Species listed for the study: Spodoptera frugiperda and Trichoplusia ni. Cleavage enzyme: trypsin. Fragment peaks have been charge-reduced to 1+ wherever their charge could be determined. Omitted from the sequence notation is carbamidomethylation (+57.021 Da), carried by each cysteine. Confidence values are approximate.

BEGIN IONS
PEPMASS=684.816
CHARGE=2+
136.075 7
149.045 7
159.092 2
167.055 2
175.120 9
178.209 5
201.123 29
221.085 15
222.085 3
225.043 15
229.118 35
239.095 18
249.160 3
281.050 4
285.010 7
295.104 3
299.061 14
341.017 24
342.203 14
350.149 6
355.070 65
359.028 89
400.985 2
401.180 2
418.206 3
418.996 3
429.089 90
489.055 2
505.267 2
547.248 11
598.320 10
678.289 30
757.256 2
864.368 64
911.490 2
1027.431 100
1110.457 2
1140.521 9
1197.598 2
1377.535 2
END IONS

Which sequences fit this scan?
DLIYWMEQDR
Reliability: 99%
Other contenders: none found

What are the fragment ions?
immonium Y 136.075 | immonium W 159.092 | y1 175.120 | a2 201.123 | b2 229.118 | b3 342.203 | internal YW 350.149 | y3-NH3 401.180 | y3 418.206 | b4 505.267 | y4 547.248 | y5 678.289 | y6 864.368 | y7 1027.431 | y8 1140.521

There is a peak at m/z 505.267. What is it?
That's b4 at m/z 505.267, in other words the first 4 residues (DLIY), charge 1+.

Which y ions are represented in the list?
y1, y3, y4, y5, y6, y7 and y8.

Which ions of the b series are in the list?
b2, b3 and b4.